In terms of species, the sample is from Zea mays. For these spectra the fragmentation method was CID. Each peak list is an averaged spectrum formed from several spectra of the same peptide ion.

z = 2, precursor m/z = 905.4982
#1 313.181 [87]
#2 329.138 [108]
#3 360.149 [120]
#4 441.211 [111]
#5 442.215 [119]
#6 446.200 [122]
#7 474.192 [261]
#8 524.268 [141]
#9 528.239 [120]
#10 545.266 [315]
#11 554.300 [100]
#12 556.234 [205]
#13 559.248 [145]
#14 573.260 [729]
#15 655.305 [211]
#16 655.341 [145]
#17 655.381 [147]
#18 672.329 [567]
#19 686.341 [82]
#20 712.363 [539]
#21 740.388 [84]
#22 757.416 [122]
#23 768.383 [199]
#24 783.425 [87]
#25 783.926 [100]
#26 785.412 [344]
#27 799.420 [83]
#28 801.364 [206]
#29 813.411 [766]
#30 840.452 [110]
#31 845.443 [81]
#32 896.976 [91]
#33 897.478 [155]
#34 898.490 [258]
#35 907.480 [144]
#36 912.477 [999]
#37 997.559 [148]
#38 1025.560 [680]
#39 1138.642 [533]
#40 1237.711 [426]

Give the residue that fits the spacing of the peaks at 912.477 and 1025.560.
A difference of 113.083 is observed; it matches leucine or isoleucine (L/I), residue mass 113.084.

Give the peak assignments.
441.211  y3
554.300  y4
655.341  y5
712.363  y6
813.411  y7
912.477  y8
1025.560  y9
1138.642  y10
1237.711  y11
783.425  y14^2
360.149  b3
474.192  b4
573.260  b5
672.329  b6
785.412  b7
898.490  b8
997.559  b9
556.234  b5-NH3
655.305  b6-NH3
768.383  b7-NH3
446.200  a4
545.266  a5
757.416  a7
896.976  precursor-NH3^2
313.181  int. NVV
329.138  int. DNV
783.926  y14^2 iso1
897.478  precursor-NH3^2 iso1

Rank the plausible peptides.
MIDNVVLIVTGTLHER
Reliability: 0.99

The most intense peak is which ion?
m/z 912.477: y8, the last 8 residues (VTGTLHER), charge 1+.

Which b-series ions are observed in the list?
b3, b4, b5, b6, b7, b8 and b9.

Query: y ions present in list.
y3, y4, y5, y6, y7, y8, y9, y10, y11 and y14.